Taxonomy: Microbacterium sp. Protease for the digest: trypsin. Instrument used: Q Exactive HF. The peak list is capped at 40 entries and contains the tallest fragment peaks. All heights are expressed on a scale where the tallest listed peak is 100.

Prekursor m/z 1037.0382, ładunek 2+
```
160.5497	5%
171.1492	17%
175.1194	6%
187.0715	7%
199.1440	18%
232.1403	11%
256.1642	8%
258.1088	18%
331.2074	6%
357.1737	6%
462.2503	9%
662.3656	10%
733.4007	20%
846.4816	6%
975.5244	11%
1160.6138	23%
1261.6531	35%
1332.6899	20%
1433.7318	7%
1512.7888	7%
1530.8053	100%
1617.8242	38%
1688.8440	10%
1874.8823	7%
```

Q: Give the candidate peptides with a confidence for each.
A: VVGEASPTATNAELASLMVGR
Conf.: 0.99
Alternatives: none found

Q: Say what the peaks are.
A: y15 (1530.8053) | y16 (1617.8242) | y12 (1261.6531) | y11 (1160.6138) | y13 (1332.6899) | y7 (733.4007) | b2 (199.1440) | int. GEA (258.1088) | a2 (171.1492) | y2 (232.1403) | y9 (975.5244) | y6 (662.3656) | y17 (1688.8440) | y4 (462.2503) | b3 (256.1642) | int. GE (187.0715) | y15-H2O (1512.7888) | y14 (1433.7318) | y1 (175.1194) | y3 (331.2074) | y8 (846.4816) | int. VGEA (357.1737)

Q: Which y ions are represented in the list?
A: y1, y2, y3, y4, y6, y7, y8, y9, y11, y12, y13, y14, y15, y16 and y17.